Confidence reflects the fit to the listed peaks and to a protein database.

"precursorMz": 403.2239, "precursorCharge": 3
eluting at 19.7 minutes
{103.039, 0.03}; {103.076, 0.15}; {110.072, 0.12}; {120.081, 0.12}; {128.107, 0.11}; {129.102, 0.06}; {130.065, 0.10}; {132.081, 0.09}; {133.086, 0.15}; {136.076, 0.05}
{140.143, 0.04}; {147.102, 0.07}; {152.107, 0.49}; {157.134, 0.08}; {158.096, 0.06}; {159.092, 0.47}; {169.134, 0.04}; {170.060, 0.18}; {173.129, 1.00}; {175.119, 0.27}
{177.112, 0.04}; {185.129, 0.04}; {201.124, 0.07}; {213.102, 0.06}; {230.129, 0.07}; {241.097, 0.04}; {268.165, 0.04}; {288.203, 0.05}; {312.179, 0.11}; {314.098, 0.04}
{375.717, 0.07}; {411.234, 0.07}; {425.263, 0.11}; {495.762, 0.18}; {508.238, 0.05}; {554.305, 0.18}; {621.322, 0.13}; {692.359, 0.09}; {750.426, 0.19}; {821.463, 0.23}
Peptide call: SIWAK[Crotonyl]EIHR
Confidence: high, 99%
Modifications: crotonylation on K5 | Formula: C56H86N16O14 | Calculated mass: 1206.6509 Da | Error: -0.9 ppm | Share of listed intensity explained: 56% | Backbone bonds with an ion: 7 of 8 | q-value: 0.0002 | Taxon: Escherichia coli | Order not fixed by the main ion series: S1-I2
Assignments: {"Imm-H": 110.072, "Imm-W": 159.092, "a_2": 173.129, "y_1": 175.119, "b_2": 201.124, "int(AK[Crotonyl])": 268.165, "y_2": 312.179, "y_5^2": 375.717, "y_6^2": 411.234, "y_3": 425.263, "y_7-17^2": 495.762, "y_4": 554.305, "y_5": 750.426, "y_6": 821.463}

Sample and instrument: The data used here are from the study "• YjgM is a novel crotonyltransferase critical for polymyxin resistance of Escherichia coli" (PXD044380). This one is from Escherichia coli. Sample details: material: whole-cell protein; genotype: wild type; extract: crotonyl-lysine peptide enrichment. Digestion enzyme: trypsin. Which instrument and fragmentation? Q Exactive and HCD.